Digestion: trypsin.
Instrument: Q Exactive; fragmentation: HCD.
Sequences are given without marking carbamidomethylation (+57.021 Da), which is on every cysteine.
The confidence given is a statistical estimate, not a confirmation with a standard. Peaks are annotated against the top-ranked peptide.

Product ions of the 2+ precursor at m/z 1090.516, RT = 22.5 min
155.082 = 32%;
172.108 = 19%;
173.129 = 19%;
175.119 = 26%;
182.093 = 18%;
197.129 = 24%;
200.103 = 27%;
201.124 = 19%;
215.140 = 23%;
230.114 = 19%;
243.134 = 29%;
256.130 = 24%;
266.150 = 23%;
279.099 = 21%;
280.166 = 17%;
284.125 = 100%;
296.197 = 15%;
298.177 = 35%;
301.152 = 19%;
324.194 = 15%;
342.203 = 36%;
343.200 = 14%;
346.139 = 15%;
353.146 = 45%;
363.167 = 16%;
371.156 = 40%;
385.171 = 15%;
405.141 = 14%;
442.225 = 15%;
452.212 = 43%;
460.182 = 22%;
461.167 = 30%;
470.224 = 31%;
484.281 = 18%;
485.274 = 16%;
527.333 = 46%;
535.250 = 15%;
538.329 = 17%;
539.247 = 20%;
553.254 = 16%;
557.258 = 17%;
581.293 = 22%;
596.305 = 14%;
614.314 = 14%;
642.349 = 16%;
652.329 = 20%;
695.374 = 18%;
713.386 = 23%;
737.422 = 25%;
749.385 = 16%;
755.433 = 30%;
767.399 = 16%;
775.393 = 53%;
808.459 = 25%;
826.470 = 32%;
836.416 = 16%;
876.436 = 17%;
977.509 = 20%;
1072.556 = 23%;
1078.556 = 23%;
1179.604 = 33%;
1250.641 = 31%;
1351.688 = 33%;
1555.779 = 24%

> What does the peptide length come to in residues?
The peptide has 20 residues.

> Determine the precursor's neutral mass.
2179.017 Da [(m/z − 1.00728) × 2].

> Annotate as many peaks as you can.
527.333  y5
1179.604  y11
1351.688  y13
1250.641  y12
461.167  b4-NH3
200.103  b2
175.119  y1
1555.779  y15
1078.556  y10
460.182  b4-H2O
977.509  y9
172.108  a2
182.093  b2-H2O
363.167  b3
346.139  b3-NH3

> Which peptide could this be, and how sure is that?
{"QAYDFGFTATTSDFTPAALR": "99%"}